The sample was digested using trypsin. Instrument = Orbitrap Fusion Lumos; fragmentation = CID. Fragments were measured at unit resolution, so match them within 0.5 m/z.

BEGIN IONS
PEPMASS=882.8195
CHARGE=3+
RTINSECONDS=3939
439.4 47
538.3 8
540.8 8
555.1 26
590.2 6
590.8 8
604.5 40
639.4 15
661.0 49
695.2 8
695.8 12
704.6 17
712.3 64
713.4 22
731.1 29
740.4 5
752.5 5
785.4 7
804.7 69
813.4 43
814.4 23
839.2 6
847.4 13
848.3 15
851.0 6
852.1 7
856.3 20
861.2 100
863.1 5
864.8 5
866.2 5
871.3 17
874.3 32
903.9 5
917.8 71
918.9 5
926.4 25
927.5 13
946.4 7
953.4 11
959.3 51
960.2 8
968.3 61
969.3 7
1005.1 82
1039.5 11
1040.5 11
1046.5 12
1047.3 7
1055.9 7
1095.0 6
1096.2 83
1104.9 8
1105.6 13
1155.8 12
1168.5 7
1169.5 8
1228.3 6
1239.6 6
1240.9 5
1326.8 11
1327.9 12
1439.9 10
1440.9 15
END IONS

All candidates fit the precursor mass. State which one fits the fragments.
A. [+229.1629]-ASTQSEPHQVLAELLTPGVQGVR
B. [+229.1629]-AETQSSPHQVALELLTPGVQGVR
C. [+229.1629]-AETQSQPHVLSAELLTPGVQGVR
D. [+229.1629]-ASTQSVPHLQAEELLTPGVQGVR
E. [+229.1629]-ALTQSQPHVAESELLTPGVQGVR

Choice C ([+229.1629]-AETQSQPHVLSAELLTPGVQGVR).

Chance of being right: 0.99
Identified fragments: 555.1 (b8^2); 604.5 (b9^2); 661.0 (b10^2); 695.2 (y7-NH3 or b11-H2O^2); 704.6 (b11^2); 712.3 (y7); 713.4 (y7 isotope); 731.1 (b12-H2O^2); 804.7 (b13^2); 813.4 (y8); 814.4 (y8 isotope); 856.3 (b6-H2O); 861.2 (b14^2); 874.3 (b6); 917.8 (b15^2); 926.4 (y9); 927.5 (y9 isotope); 953.4 (b7-H2O); 968.3 (b16^2); 1039.5 (y10); 1168.5 (y11); 1239.6 (y12); 1326.8 (y13); 1439.9 (y14)